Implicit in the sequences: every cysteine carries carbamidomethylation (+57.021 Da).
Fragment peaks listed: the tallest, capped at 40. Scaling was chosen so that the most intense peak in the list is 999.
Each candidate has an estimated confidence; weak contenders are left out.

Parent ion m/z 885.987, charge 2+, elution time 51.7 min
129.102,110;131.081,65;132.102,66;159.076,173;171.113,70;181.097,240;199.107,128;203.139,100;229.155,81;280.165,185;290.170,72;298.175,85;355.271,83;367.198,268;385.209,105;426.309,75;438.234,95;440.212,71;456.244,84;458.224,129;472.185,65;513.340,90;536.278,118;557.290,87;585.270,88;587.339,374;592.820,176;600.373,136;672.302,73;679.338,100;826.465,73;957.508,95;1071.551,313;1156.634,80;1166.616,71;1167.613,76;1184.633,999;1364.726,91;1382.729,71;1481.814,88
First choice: KIIASSPEMNLPTVSAL (confidence 0.99)
PTMs: none; Molecular formula: C78H135N19O25S; Theoretical neutral mass: 1769.9597 Da; Explained intensity: 82%; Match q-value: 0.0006; Cleavage: one end was not made by the enzyme
Fragment matches:
- 131.081: int. AS-CO
- 132.102: y1
- 159.076: int. AS
- 171.113: int. PT-CO
- 181.097: int. PT-H2O
- 199.107: int. PT
- 203.139: y2
- 280.165: int. PTV-H2O
- 290.170: y3
- 298.175: int. PTV
- 355.271: b3
- 385.209: int. PTVS
- 426.309: b4
- 456.244: int. PTVSA
- 472.185: int. PEMN
- 513.340: b5
- 536.278: b10++
- 585.270: int. PEMNL
- 587.339: y6
- 592.820: b11++
- 600.373: b6
- 826.465: b8
- 957.508: b9
- 1071.551: b10
- 1156.634: a11
- 1166.616: b11-H2O
- 1167.613: b11-NH3
- 1184.633: b11
- 1364.726: b13-H2O
- 1382.729: b13
- 1481.814: b14

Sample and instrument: The origin of the sample is Homo sapiens. The sample: strain: HEK 293T; extract: chymotrypsin digest. Protein cleavage by chymotrypsin. The instrument in this experiment was Q Exactive; ions were fragmented by HCD.